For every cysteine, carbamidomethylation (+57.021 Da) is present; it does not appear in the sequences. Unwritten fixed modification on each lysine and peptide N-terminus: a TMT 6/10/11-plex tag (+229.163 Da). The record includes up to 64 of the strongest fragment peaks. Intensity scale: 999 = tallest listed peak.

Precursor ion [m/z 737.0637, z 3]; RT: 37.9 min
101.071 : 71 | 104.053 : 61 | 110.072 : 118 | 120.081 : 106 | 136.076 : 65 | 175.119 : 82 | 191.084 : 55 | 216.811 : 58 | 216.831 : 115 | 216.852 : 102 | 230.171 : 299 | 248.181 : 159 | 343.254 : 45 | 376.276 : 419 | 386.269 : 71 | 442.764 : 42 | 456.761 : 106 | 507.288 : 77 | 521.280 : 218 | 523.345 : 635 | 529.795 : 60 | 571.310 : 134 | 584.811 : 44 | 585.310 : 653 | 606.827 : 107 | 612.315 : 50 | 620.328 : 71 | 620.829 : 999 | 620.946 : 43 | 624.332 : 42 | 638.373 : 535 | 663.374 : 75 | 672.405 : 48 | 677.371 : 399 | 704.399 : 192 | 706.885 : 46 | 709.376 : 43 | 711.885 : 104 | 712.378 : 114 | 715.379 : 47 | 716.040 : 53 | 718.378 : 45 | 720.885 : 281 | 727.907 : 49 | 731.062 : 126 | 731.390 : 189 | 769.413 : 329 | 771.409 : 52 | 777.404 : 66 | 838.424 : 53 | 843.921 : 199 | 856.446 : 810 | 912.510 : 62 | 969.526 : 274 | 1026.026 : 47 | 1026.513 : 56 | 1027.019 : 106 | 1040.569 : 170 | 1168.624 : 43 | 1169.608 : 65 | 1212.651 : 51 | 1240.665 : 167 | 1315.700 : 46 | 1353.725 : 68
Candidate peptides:
- RPTQAEEQALSMDFK, probability 0.99
Mods: only the fixed ones
Chemical formula: C90[13C]8H159N23[15N]2O30S
Cleavages seen: 10 of 14
Protein's organism: Rattus norvegicus
Assigned peaks: y1 (376.276) | y2 (523.345) | y3 (638.373) | y4 (769.413) | y5 (856.446) | y6 (969.526) | y7 (1040.569) | y8 (1168.624) | y8++ (584.811) | b1 (386.269) | b6 (912.510) | b6++ (456.761) | b7++ (521.280) | b8 (1169.608) | b8++ (585.310) | b9++ (620.829) | b10 (1353.725) | b10++ (677.371) | b11++ (720.885) | b13++ (843.921) | b9-NH3++ (612.315) | b11-H2O++ (711.885) | b11-NH3++ (712.378) | b12-H2O++ (777.404) | parent-H2O+++ (731.062) | parent-NH3+++ (731.390) | imm Q (101.071) | imm M (104.053) | imm F (120.081) | tag ion (230.171)

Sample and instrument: Sample source (organism): Rattus norvegicus. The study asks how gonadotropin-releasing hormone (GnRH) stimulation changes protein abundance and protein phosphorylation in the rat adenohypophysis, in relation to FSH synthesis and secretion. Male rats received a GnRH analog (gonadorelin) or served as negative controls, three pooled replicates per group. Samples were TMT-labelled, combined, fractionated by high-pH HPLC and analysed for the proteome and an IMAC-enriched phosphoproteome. Recorded for this sample: material: adenohypophysis; multiplexed conditions: negative control and GnRH (gonadorelin) treated. Digestion: trypsin. Precursors were fragmented using HCD; instrument: Q Exactive HF.